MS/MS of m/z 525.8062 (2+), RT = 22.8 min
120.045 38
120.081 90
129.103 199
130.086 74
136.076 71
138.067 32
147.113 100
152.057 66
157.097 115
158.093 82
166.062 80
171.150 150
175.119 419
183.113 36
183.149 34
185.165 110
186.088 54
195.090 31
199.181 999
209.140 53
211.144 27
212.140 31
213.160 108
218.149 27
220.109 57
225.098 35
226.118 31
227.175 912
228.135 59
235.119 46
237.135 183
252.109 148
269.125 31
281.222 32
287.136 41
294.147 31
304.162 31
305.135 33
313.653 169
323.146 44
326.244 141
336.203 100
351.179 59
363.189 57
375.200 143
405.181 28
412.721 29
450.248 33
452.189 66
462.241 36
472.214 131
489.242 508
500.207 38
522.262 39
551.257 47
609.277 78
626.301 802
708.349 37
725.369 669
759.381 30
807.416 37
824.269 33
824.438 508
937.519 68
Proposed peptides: {"LLVVHNAER": "99%"}
Modified residues: none | Formula: C46H79N15O13 | Calculated mass: 1049.5982 Da | Mass error: -0.3 ppm | Explained intensity: 79% | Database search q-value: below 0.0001 | Protein's organism: Proteus mirabilis
Fragment assignments:
- 158.093: y1-NH3
- 175.119: y1
- 185.165: internal-LV-CO
- 186.088: internal-NA
- 199.181: a2
- 209.140: internal-VH-CO
- 213.160: internal-LV
- 227.175: b2
- 237.135: internal-VH
- 252.109: internal-HN
- 287.136: y2-NH3
- 304.162: y2
- 313.653: y5^2
- 323.146: internal-HNA
- 326.244: b3
- 336.203: internal-VVH
- 351.179: internal-VHN
- 363.189: y6^2
- 375.200: y3
- 412.721: y7^2
- 450.248: internal-VVHN
- 452.189: internal-HNAE
- 472.214: y4-NH3
- 489.242: y4
- 609.277: y5-NH3
- 626.301: y5
- 708.349: y6-NH3
- 725.369: y6
- 807.416: y7-NH3
- 824.438: y7
- 937.519: y8

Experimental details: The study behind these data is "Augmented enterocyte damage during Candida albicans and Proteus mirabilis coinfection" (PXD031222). Organisms in this study: Candida albicans and Proteus mirabilis HI4320. Sample details: strain: HI4320; medium: KBM cell culture medium; treatment: none (unconditioned medium); time: 5 h. Digest: trypsin. Instrument | Q Exactive HF.